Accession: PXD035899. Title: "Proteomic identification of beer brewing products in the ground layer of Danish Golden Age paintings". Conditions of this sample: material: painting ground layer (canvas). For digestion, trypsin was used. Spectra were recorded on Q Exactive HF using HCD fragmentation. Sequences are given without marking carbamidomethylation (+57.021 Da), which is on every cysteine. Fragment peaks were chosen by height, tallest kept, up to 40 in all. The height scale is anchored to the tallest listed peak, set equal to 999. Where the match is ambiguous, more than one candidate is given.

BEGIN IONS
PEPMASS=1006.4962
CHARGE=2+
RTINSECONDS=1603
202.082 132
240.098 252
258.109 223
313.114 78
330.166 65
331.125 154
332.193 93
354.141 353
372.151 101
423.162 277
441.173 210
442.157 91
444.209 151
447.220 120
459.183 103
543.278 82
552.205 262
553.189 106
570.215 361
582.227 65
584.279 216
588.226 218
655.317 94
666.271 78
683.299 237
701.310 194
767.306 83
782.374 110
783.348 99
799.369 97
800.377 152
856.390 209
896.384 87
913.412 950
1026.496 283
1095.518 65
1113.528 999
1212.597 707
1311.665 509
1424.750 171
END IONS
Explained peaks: 332.193 is y3, 447.220 is y4, 584.279 is y5, 655.317 is y6, 799.369 is y8, 856.390 is y9, 913.412 is y10, 1026.496 is y11, 1113.528 is y12, 1212.597 is y13, 1311.665 is y14, 1424.750 is y15, 258.109 is b2, 372.151 is b3, 459.183 is b4, 588.226 is b5, 701.310 is b6, 800.377 is b7, 896.384 is y10-NH3, 1095.518 is y12-H2O, 240.098 is b2-H2O, 354.141 is b3-H2O, 441.173 is b4-H2O, 442.157 is b4-NH3, 570.215 is b5-H2O, 683.299 is b6-H2O, 782.374 is b7-H2O, 783.348 is b7-NH3, 202.082 is int(NS), 313.114 is int(NSE-H2O), 330.166 is int(SEI), 331.125 is int(NSE), 444.209 is int(NSEI)
Putative peptide: EQNSEIVVSIGGGSAHDNAK (almost certain, 99%)
Mass error: +8.5 ppm
Matched intensity: 89%
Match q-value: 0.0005
Observed mass: 2010.978 Da
Residues whose order the peaks leave open: E1-Q2, G13-S14, N18-K20